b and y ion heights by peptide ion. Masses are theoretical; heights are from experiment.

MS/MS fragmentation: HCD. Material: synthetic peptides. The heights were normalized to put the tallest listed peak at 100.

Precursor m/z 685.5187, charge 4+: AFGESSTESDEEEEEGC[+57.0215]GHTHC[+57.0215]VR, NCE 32
175.119 25 y1
219.113 50 b2
274.187 9 y2
276.134 22 b3
336.666 2 y5(2+)
361.824 2 y9(3+)
405.177 18 b4
433.706 18 y7(2+)
434.218 34 y3
492.209 8 b5
513.721 15 y8(2+)
542.232 100 y9(2+)
571.277 38 y4
579.241 6 b6
606.753 79 y10(2+)
671.275 94 y11(2+)
672.325 43 y5
680.289 6 b7
720.945 2 y18(3+)
735.796 98 y12(2+)
800.317 70 y13(2+)
864.839 38 y14(2+)
866.405 21 y7
896.363 4 b9
922.352 33 y15(2+)
965.868 70 y16(2+)
1011.390 16 b10
1026.436 6 y8
1030.389 19 y17(2+)
1080.913 12 y18(2+)
1083.457 17 y9
1124.429 11 y19(2+)
1140.433 7 b11
1167.945 9 y20(2+)
1212.500 5 y10
1269.475 5 b12
1341.542 3 y11

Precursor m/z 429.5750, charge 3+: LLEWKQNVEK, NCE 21
147.113 5 y1
227.175 25 b2
276.155 3 y2
356.218 2 b3
373.214 4 y6(2+)
466.253 31 y7(2+)
489.267 3 y4
530.775 100 y8(2+)
587.317 83 y9(2+)
617.325 6 y5
745.420 6 y6
931.500 2 y7

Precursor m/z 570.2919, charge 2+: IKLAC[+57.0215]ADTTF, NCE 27
166.086 100 y1
242.186 19 b2
267.134 49 y2
355.270 6 b3
368.182 4 y3
386.705 4 b7(2+)
426.307 10 b4
437.229 10 b8(2+)
487.752 4 b9(2+)
554.246 3 y5
586.338 10 b5
657.375 12 b6
714.276 6 y6
772.402 22 b7
785.313 2 y7
873.450 44 b8
898.398 3 y8
974.498 64 b9
1026.492 9 y9

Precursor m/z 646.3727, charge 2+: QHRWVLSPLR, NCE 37
175.119 100 y1
266.125 11 b2
385.256 16 y3
422.226 11 b3
454.248 7 b7(2+)
472.288 26 y4
513.814 15 y8(2+)
582.343 14 y9(2+)
585.372 25 y5
684.440 30 y6
707.374 11 b5
820.458 12 b6
870.520 70 y7
907.490 14 b7
1117.626 16 b9

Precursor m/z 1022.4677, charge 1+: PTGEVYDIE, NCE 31
199.108 20 b2
256.129 12 b3
261.145 5 y2
385.172 100 b4
484.240 53 b5
539.235 4 y4
647.304 20 b6
762.330 53 b7
875.415 7 b8

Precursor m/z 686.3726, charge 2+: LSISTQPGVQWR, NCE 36
175.119 8 y1
201.123 18 b2
361.198 5 y2
371.703 3 y6(2+)
401.239 2 b4
489.257 7 y3
588.325 2 y4
645.347 6 y5
742.399 100 y6
870.458 13 y7
971.506 17 y8
1058.538 32 y9
1171.622 4 y10
1258.654 2 y11

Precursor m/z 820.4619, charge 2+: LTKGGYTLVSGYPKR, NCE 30
175.119 19 y1
215.139 7 b2
343.234 3 b3
400.267 24 y3
457.277 4 b5
563.330 3 y4
620.352 24 y5
649.349 6 y12(2+)
707.383 40 y6
713.396 100 y13(2+)
721.388 4 b7
763.920 38 y14(2+)
806.452 31 y7
834.472 8 b8
919.536 20 y8
933.540 5 b9
1020.584 38 y9
1183.647 15 y10
1240.668 24 y11
1297.690 66 y12
1425.785 11 y13
1465.805 2 b14

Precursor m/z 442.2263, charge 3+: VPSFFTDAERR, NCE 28
166.114 2 y2(2+)
175.119 4 y1
197.128 5 b2
266.154 14 y4(2+)
331.220 5 y2
374.191 2 y6(2+)
447.725 12 y7(2+)
521.259 29 y8(2+)
531.300 4 y4
564.775 100 y9(2+)
613.302 89 y10(2+)

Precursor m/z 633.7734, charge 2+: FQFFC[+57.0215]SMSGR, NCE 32
175.119 10 y1
232.140 3 y2
276.134 63 b2
319.172 7 y3
422.676 1 y7(2+)
423.203 14 b3
450.213 7 y4
537.245 25 y5
570.271 1 b4
697.276 42 y6
844.344 47 y7
991.412 100 y8
1119.471 3 y9

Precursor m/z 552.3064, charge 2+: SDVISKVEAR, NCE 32
175.119 5 y1
203.066 16 b2
246.156 24 y2
301.685 3 y5(2+)
302.135 59 b3
345.201 11 y6(2+)
375.199 8 y3
401.743 20 y7(2+)
415.219 6 b4
451.277 29 y8(2+)
474.267 23 y4
502.251 3 b5
508.790 6 y9(2+)
602.362 21 y5
689.394 100 y6
729.414 2 b7
802.478 38 y7
858.457 3 b8
901.547 6 y8

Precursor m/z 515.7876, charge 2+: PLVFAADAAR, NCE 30
175.119 4 y1
211.144 100 b2
310.213 34 b3
317.193 15 y3
361.185 2 y7(2+)
432.220 5 y4
457.281 6 b4
503.257 18 y5
528.318 2 b5
574.294 38 y6
714.382 1 b7
721.363 96 y7
820.431 89 y8
933.515 20 y9

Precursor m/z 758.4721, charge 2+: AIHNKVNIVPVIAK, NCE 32
147.113 76 y1
185.128 10 b2
218.150 43 y2
322.187 65 b3
331.234 41 y3
436.230 20 b4
445.764 18 b8(2+)
495.298 14 b9(2+)
527.355 100 y5
543.825 25 b10(2+)
564.325 14 b5
593.359 22 b11(2+)
626.424 16 y6
649.901 12 b12(2+)
663.394 14 b6
666.411 51 y12(2+)
777.437 10 b7
853.551 29 y8
890.521 22 b8
952.619 24 y9
989.589 57 b9
1080.714 12 y10
1185.710 20 b11
1194.757 20 y11
1298.794 8 b12

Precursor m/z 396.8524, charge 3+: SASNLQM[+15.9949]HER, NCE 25
159.076 32 b2
175.119 7 y1
304.162 5 y2
358.661 4 y5(2+)
415.203 19 y6(2+)
441.220 10 y3
472.224 17 y7(2+)
507.719 8 b9(2+)
515.740 100 y8(2+)
551.259 16 y9(2+)
588.256 12 y4
716.314 14 y5
829.398 6 y6

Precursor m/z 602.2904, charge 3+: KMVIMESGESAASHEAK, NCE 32
147.113 30 y1
218.150 30 y2
321.664 13 y6(2+)
357.182 15 y7(2+)
359.211 28 b3
400.698 34 y8(2+)
472.295 29 b4
484.251 30 y4
571.283 47 y5
603.336 33 b5
642.321 81 y6
667.288 15 y13(2+)
713.358 55 y7
732.378 26 b6
773.364 12 y15(2+)
800.390 100 y8
819.410 9 b7
876.432 16 b8
986.454 30 y10
1005.474 35 b9
1073.486 50 y11
1202.528 14 y12
1333.569 13 y13